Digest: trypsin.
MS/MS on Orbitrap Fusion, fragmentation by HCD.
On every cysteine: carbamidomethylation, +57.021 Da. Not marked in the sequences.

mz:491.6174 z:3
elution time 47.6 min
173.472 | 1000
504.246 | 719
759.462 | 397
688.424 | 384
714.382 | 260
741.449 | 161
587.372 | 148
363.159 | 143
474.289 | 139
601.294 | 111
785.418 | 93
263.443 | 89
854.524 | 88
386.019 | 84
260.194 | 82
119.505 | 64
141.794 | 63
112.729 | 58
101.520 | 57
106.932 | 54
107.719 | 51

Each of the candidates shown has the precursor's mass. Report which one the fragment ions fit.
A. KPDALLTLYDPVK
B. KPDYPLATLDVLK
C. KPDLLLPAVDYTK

B

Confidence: 99%
Fragment assignments:
  260.19 y2+
  474.29 y4+
  587.37 y5+
  688.42 y6+
  759.46 y7+
  504.25 b4+
  601.29 b5+
  714.38 b6+
  785.42 b7+
  741.45 y7-H2O+
  854.52 y8-H2O+